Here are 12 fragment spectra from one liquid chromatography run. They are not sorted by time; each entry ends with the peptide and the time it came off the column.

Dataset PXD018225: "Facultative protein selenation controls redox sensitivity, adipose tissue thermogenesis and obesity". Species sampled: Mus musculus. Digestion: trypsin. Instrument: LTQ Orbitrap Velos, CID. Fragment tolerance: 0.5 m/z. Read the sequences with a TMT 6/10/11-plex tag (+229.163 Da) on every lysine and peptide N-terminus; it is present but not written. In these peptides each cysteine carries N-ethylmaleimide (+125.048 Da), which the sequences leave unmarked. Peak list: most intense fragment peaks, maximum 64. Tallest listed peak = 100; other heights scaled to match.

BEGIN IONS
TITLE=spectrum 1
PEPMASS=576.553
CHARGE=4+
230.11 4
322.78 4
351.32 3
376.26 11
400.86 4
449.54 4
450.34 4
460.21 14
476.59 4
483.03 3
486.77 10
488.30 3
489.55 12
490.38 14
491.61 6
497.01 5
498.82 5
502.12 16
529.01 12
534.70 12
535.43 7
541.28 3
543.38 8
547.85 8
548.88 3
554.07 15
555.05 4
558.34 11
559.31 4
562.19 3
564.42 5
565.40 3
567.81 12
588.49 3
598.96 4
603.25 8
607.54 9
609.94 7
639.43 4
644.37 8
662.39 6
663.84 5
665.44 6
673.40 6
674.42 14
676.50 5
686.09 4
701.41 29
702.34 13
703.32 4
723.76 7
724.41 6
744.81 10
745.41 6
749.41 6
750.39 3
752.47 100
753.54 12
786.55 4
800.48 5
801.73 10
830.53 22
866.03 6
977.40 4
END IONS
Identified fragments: {"460.21": "b2", "502.12": "y12+++", "541.28": "y8++", "543.38": "b9++", "554.07": "y14+++", "567.81": "b14+++", "603.25": "y4", "644.37": "b4", "674.42": "y10++", "676.50": "b11++", "701.41": "b5", "702.34": "y5", "703.32": "y5 M+1", "744.81": "b12++", "752.47": "y12++", "800.48": "b6", "801.73": "b13++ or y13++", "830.53": "y14++", "866.03": "y15++"}
Best hit: MVLAGVGVEHEHLVECAR
Confidence: 0.99
RT: 48.8 min

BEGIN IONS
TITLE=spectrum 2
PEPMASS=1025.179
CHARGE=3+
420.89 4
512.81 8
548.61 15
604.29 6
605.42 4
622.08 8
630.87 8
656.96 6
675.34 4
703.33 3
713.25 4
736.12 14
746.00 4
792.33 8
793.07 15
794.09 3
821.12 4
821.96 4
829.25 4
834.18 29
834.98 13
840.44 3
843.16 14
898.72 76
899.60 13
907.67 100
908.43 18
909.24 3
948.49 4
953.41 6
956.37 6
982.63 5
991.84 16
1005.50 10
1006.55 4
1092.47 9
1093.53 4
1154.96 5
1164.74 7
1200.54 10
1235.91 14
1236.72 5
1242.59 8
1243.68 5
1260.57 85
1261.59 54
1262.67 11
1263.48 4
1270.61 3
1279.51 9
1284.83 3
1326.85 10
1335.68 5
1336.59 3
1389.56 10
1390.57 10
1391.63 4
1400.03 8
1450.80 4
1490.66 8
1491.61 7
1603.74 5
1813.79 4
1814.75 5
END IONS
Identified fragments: {"420.89": "b6++", "512.81": "b8++", "548.61": "b9++", "604.29": "y5", "630.87": "y13++", "675.34": "y6", "703.33": "b5", "736.12": "b11++", "746.00": "y15++", "792.33": "b12++", "834.18": "y23+++ or b13-H2O++", "840.44": "b6", "843.16": "b13++", "898.72": "b14-H2O++", "907.67": "b14++", "948.49": "y9", "953.41": "b7", "982.63": "b16-H2O++", "991.84": "b16++", "1005.50": "y10", "1092.47": "y11", "1093.53": "y11 M+1", "1164.74": "b20++", "1200.54": "b21++", "1235.91": "b22++", "1242.59": "b10", "1243.68": "b10 M+1", "1260.57": "y13", "1261.59": "y13 M+1", "1279.51": "y24++ or b23++", "1326.85": "b24-H2O++", "1335.68": "b24++", "1389.56": "y14", "1390.57": "b25-H2O++", "1400.03": "b25++", "1490.66": "y15", "1491.61": "y15 M+1", "1603.74": "y16", "1814.75": "y17-NH3"}
Best hit: LSSGEHIAAFCLTEPASGSDAASIQTR
Confidence: 0.99
RT: 70.5 min

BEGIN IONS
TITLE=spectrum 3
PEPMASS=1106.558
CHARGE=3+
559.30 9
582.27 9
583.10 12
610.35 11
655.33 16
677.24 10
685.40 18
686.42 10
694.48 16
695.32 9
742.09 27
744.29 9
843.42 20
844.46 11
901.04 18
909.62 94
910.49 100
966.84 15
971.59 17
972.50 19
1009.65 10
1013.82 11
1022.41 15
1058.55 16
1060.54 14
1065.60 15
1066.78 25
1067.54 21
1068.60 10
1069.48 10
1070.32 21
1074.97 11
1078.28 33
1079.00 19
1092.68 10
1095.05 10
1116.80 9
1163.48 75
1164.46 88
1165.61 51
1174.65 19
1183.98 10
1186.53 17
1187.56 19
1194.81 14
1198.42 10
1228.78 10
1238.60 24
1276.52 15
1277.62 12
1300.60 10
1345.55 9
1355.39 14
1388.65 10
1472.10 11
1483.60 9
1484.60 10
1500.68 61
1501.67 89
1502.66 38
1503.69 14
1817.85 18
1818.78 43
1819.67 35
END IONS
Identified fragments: {"559.30": "b3", "582.27": "y7++", "610.35": "y3", "685.40": "b12-H2O++", "694.48": "b12++", "744.29": "b5", "843.42": "b6", "844.46": "b6 M+1", "909.62": "y12++", "971.59": "b7", "1009.65": "y14++", "1058.55": "b8", "1066.78": "y15++", "1078.28": "b18++", "1163.48": "y7", "1186.53": "b10", "1276.52": "y8", "1277.62": "y8 M+1", "1300.60": "b11", "1345.55": "b22-H2O++", "1388.65": "y9-NH3", "1472.10": "b24++", "1500.68": "b13", "1501.67": "y24++", "1817.85": "y12"}
Best hit: SEIANVQSGANSLPCSELPCDLSFK
Confidence: 0.99
RT: 124.7 min

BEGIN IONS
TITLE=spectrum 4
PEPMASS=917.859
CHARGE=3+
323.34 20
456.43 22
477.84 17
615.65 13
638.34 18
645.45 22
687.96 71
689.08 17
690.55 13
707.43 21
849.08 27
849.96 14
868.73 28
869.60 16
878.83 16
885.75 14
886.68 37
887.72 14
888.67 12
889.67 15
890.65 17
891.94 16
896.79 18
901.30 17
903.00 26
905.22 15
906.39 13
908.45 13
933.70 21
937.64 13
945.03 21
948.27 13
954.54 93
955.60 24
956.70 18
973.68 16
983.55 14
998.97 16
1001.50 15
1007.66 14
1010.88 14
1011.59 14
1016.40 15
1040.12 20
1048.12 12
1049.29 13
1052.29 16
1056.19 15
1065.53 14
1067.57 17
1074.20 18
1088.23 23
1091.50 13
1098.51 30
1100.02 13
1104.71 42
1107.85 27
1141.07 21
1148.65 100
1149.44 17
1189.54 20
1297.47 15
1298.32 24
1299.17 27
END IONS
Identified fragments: {"323.34": "y3++", "456.43": "b2", "645.45": "y3", "687.96": "b11++", "886.68": "b6", "887.72": "b6 M+1", "933.70": "y14++", "948.27": "b15++", "954.54": "y6", "973.68": "b7", "1067.57": "y7", "1100.02": "y17++", "1148.65": "y18++", "1189.54": "b9"}
Best hit: LLPSFVSSENAFYLPPDLRK
Confidence: 0.99
RT: 119.5 min

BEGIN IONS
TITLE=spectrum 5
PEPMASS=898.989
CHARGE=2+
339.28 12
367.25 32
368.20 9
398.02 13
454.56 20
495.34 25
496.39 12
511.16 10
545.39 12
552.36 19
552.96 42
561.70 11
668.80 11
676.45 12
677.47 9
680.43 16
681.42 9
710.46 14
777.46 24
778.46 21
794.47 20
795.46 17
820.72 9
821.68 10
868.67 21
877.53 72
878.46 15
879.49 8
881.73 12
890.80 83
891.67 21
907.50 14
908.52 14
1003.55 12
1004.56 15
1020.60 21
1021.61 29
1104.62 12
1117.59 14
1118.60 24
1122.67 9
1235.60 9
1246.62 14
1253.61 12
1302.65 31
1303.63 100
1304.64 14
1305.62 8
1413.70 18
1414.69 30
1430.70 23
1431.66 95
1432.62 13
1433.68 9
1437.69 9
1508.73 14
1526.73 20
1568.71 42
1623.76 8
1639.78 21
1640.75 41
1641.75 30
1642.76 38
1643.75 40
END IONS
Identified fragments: {"339.28": "a1", "367.25": "b1", "368.20": "b1 M+1", "495.34": "b2", "545.39": "y5", "552.36": "b3", "676.45": "y6", "680.43": "b4", "681.42": "b4 M+1", "777.46": "y7 or b5-NH3", "794.47": "b5", "907.50": "b6", "1003.55": "y9", "1020.60": "b7", "1104.62": "b8-NH3", "1117.59": "y10", "1235.60": "b9-NH3", "1302.65": "y12", "1413.70": "y13-NH3", "1430.70": "y13", "1437.69": "b11-NH3", "1508.73": "b12-NH3"}
Best hit: HQGQNLLTMTTAPR
Confidence: 0.99
RT: 23.6 min

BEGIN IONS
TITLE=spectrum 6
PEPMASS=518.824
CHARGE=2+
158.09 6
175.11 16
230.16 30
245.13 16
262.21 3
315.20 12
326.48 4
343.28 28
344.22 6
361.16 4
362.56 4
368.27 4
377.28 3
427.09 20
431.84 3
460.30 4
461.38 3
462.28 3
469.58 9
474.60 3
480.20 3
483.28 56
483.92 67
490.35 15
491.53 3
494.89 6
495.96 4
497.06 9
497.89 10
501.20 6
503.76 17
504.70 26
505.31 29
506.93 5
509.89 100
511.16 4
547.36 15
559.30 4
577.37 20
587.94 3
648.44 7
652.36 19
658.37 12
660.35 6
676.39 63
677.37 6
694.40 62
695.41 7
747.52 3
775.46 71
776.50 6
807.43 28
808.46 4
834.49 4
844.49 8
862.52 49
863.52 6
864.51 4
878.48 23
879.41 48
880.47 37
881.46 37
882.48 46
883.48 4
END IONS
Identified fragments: {"158.09": "y1-NH3", "175.11": "y1", "245.13": "y2-NH3", "262.21": "y2", "315.20": "a1", "343.28": "b1", "361.16": "y3", "460.30": "y4", "462.28": "a2", "490.35": "b2", "491.53": "b2 M+1", "509.89": "p-H2O++", "547.36": "y5", "559.30": "b3-H2O", "577.37": "b3", "648.44": "a4", "658.37": "b4-H2O", "676.39": "b4", "694.40": "y6", "695.41": "y6 M+1", "747.52": "a5", "775.46": "b5", "776.50": "b5 M+1", "834.49": "a6", "844.49": "b6-H2O", "862.52": "b6", "863.52": "b6 M+1"}
Best hit: LFSVVSR
Confidence: 0.99
RT: 38.2 min

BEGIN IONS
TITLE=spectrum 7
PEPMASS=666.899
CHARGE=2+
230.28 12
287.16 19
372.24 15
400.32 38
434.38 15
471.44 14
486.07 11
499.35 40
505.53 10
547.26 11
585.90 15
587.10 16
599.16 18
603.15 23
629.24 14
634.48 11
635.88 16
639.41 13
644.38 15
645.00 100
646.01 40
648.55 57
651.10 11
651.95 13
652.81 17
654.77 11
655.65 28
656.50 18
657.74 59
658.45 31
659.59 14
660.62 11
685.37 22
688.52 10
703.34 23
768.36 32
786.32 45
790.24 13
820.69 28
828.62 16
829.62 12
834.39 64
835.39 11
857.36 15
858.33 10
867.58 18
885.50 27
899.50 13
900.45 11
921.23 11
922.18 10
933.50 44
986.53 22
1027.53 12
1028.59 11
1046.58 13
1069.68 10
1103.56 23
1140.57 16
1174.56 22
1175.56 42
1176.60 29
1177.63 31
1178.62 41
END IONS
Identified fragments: {"287.16": "b1", "372.24": "a2", "400.32": "b2", "499.35": "b3", "547.26": "y5", "657.74": "p-H2O++", "685.37": "b4", "768.36": "b5-H2O", "786.32": "b5", "834.39": "y7", "835.39": "y7 M+1", "867.58": "b6-H2O", "885.50": "b6", "933.50": "y8", "986.53": "b7", "1046.58": "y9", "1069.68": "b8-H2O", "1140.57": "b9-H2O"}
Best hit: GLVWTVTTAR
Confidence: 0.99
RT: 44.0 min

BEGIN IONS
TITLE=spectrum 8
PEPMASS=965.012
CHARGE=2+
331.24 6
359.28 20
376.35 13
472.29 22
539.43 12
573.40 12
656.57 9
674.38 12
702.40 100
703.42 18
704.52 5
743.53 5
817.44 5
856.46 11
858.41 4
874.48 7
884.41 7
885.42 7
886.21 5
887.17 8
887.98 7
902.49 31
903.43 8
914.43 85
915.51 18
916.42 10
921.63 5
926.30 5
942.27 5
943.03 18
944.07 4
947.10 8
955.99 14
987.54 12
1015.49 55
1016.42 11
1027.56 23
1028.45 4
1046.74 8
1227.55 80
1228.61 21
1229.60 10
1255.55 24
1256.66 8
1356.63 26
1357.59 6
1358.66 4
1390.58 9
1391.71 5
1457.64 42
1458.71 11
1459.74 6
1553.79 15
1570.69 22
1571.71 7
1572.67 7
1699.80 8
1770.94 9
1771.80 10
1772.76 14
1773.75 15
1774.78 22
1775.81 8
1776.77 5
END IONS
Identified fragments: {"331.24": "a1", "359.28": "b1", "376.35": "y1", "472.29": "b2", "539.43": "y2", "573.40": "b3", "656.57": "b4-H2O", "674.38": "b4", "702.40": "y3", "703.42": "y3 M+1", "817.44": "y4", "874.48": "a5", "884.41": "b5-H2O", "902.49": "b5", "903.43": "b5 M+1", "914.43": "y5", "915.51": "y5 M+1", "955.99": "p-H2O++", "987.54": "a6", "1015.49": "b6", "1016.42": "b6 M+1", "1027.56": "y6", "1028.45": "y6 M+1", "1227.55": "b8", "1228.61": "b8 M+1", "1255.55": "y7", "1256.66": "y7 M+1", "1356.63": "y8", "1357.59": "y8 M+1", "1390.58": "b9", "1391.71": "b9 M+1", "1457.64": "y9", "1458.71": "y9 M+1", "1553.79": "b10", "1570.69": "y10", "1571.71": "y10 M+1"}
Best hit: EITTCLPDYYK
Confidence: 0.99
RT: 70.8 min

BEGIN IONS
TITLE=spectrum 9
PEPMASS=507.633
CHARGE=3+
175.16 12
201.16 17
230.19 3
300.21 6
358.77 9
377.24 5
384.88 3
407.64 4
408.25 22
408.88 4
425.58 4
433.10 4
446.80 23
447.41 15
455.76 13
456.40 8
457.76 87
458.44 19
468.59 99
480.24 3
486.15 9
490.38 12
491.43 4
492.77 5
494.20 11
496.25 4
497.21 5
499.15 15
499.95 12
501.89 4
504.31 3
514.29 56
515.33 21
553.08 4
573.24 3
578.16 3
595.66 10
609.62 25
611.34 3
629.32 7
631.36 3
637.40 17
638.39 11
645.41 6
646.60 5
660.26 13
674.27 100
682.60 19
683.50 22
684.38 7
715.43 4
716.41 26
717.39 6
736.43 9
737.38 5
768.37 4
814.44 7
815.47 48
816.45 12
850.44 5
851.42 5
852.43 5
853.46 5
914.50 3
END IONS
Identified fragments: {"175.16": "y1", "377.24": "b1", "446.80": "b5++", "490.38": "b2", "491.43": "b2 M+1", "504.31": "b6++", "514.29": "y4", "515.33": "y4 M+1", "553.08": "b7++", "609.62": "b8++", "629.32": "y5", "637.40": "b3", "674.27": "b9++", "736.43": "b4", "737.38": "b4 M+1"}
Best hit: FLFVRDPLER
Confidence: 0.99
RT: 63.5 min

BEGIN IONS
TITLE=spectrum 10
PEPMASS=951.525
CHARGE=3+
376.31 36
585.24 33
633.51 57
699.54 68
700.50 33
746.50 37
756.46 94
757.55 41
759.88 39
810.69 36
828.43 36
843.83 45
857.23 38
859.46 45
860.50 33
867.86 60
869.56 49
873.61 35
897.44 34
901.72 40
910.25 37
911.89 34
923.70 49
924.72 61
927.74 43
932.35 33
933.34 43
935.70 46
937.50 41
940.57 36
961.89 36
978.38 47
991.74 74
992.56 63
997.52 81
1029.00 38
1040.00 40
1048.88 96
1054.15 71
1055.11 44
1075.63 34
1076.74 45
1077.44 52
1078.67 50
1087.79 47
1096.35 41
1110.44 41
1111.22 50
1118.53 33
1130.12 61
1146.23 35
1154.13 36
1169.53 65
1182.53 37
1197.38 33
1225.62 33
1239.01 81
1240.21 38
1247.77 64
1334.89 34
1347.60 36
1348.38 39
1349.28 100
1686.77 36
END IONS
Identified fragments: {"376.31": "y1", "633.51": "y4", "746.50": "y5", "759.88": "b10++", "859.46": "y6", "867.86": "y14++", "897.44": "b13++", "997.52": "b15++ or y16++", "1054.15": "b16++", "1110.44": "b17++", "1118.53": "b7", "1154.13": "b18++", "1182.53": "b19++", "1197.38": "y19++", "1239.01": "b20++", "1247.77": "b8", "1334.89": "y11"}
Best hit: TELTWEEERDFGASLLLSGLK
Confidence: 0.99
RT: 124.6 min

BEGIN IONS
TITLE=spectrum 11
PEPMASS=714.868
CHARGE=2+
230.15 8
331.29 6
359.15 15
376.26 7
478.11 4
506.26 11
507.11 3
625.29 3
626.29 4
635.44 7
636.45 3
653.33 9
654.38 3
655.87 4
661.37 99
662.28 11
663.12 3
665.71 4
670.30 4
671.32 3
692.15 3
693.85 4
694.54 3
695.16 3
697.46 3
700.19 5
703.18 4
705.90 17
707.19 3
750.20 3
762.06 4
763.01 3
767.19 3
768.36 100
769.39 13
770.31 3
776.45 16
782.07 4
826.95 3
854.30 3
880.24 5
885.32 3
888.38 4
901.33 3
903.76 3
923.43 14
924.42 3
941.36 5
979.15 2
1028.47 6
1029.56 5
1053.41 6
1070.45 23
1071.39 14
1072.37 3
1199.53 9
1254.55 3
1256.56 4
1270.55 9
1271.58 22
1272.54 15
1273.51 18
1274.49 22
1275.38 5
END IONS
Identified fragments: {"331.29": "a1", "359.15": "b1", "376.26": "y1", "506.26": "b2", "507.11": "b2 M+1", "625.29": "a3", "635.44": "b3-H2O", "636.45": "b3-H2O M+1", "653.33": "b3", "654.38": "b3 M+1", "661.37": "y3", "662.28": "y3 M+1", "705.90": "p-H2O++", "768.36": "b4", "769.39": "b4 M+1", "776.45": "y4", "923.43": "y5", "924.42": "y5 M+1", "1053.41": "b6", "1070.45": "y6", "1071.39": "y6 M+1"}
Best hit: EFFDGCK
Confidence: 0.99
RT: 47.5 min

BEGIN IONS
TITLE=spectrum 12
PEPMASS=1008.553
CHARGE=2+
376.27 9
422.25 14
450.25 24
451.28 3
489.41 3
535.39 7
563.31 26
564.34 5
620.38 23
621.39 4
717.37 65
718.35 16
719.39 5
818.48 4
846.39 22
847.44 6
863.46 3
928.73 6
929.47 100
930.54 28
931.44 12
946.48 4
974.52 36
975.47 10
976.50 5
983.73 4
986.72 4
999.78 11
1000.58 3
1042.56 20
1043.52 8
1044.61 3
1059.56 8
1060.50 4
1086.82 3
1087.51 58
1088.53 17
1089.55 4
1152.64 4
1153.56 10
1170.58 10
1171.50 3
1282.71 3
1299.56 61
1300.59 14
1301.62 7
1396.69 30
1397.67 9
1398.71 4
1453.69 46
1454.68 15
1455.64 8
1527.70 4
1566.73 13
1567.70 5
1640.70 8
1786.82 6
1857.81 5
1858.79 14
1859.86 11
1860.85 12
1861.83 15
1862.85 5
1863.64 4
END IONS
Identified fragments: {"376.27": "y1", "422.25": "a2", "450.25": "b2", "451.28": "b2 M+1", "489.41": "y2", "535.39": "a3", "563.31": "b3", "564.34": "b3 M+1", "620.38": "b4", "621.39": "b4 M+1", "717.37": "y3 or b5", "818.48": "a6", "846.39": "b6", "847.44": "b6 M+1", "929.47": "y5", "930.54": "y5 M+1", "946.48": "a7", "974.52": "b7", "975.47": "b7 M+1", "999.78": "p-H2O++", "1042.56": "y6", "1043.52": "y6 M+1", "1059.56": "a8", "1087.51": "b8", "1088.53": "b8 M+1", "1152.64": "y7-H2O", "1153.56": "y7-NH3", "1170.58": "y7", "1171.50": "y7 M+1", "1299.56": "y8", "1300.59": "y8 M+1", "1396.69": "y9", "1397.67": "y9 M+1", "1453.69": "y10", "1454.68": "y10 M+1", "1527.70": "b11", "1566.73": "y11", "1567.70": "y11 M+1", "1640.70": "b12"}
Best hit: GYLGPEQLPDCLK
Confidence: 0.99
RT: 80.1 min